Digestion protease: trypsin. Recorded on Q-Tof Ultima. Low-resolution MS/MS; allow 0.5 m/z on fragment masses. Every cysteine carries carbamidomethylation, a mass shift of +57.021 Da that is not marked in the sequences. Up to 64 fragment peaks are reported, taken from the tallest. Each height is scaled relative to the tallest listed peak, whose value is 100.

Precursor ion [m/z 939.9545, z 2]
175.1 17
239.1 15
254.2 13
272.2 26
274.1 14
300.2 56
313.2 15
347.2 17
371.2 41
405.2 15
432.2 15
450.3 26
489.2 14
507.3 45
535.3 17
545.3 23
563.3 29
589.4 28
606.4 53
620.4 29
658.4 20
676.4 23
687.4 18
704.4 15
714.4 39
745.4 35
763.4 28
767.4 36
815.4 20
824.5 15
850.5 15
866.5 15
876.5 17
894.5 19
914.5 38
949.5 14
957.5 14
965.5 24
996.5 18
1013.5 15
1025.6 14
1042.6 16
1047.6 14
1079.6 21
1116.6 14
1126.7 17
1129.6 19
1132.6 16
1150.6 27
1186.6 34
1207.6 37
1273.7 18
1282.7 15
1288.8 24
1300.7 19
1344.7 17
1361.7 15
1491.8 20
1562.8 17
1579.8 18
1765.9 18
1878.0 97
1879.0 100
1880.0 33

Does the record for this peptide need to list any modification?
No modifications to list.

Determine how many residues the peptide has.
15 amino acid residues.

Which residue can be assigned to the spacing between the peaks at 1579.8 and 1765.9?
The step is 186.1; tryptophan (W) has residue mass 186.1 and matches it.

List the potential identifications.
LWAFANYEYDAFGRR (0.99)

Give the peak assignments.
175.1 y1+ | 272.2 a2+ | 300.2 b2+ | 313.2 y2-H2O+ | 371.2 b3+ | 507.3 y8++ | 535.3 y4+ | 589.4 b5+ | 606.4 y5+ | 704.4 y6-NH3+ | 866.5 b7+ | 996.5 y8-NH3+ | 1013.5 y8+ | 1273.7 b10+ | 1344.7 b11+ | 1361.7 y11+ | 1491.8 b12+ | 1562.8 y13-NH3+ | 1579.8 y13+ | 1765.9 y14+

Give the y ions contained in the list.
y1, y4, y5, y8, y11, y13 and y14.

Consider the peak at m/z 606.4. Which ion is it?
The m/z 606.4 peak is y5+, meaning the last 5 residues (AFGRR), charge 1+.

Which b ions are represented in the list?
b2, b3, b5, b7, b10, b11 and b12.

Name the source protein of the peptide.
Ependymin-2-like (LOC115590600, A0A671U283), residues 46 to 60.